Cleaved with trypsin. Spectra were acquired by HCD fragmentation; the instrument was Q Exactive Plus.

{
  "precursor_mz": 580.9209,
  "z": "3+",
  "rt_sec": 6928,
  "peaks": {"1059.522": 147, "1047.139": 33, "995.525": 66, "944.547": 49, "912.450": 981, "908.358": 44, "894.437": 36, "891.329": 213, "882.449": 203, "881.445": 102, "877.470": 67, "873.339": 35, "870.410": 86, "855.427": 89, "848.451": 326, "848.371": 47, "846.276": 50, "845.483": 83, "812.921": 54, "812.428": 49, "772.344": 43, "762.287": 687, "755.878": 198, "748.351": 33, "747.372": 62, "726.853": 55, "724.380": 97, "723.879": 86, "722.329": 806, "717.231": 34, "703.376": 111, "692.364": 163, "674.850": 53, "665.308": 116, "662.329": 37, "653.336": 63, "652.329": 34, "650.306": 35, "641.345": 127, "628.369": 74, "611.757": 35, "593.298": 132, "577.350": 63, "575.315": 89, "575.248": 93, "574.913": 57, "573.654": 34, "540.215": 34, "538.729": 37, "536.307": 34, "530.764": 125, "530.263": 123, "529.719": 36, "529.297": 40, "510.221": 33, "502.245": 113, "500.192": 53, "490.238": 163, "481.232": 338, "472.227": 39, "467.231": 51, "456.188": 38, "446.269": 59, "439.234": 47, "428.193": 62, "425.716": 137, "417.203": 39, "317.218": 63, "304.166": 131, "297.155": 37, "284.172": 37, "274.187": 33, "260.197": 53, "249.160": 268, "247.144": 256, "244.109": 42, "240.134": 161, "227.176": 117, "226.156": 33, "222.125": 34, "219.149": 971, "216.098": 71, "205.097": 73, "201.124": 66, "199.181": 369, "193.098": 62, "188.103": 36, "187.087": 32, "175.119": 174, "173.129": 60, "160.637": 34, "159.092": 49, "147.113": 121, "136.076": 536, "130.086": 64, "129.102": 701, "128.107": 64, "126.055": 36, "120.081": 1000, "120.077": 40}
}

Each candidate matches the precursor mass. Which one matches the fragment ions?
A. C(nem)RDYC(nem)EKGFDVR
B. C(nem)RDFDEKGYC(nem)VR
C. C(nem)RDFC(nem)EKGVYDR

Candidate B.

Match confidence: very high, 99%
Fragment matches:
  175.119 y1+
  274.187 y2+
  502.245 y3+
  665.308 y4+
  722.329 y5+
  425.716 y6++
  490.238 y7++
  500.192 b3+
  762.287 b5+
  891.329 b6+
  510.221 b7++
  538.729 b8++
  417.203 y6-NH3++
  481.232 y7-H2O++
  529.719 b8-H2O++
  574.913 precursor-H2O+++
  575.248 precursor-NH3+++
  120.081 Imm-F
  136.076 Imm-Y
Further peaks fit a co-eluting peptide: VFGYVM(ox)EGLK (2+), giving y1+ 147.113, b2+ 247.144, y2+ 260.197, b3+ 304.166, y3+ 317.218, b4+ 467.231, y5+ 593.298, y6+ 692.364, y7+ 855.427, y8+ 912.450, y9+ 1059.522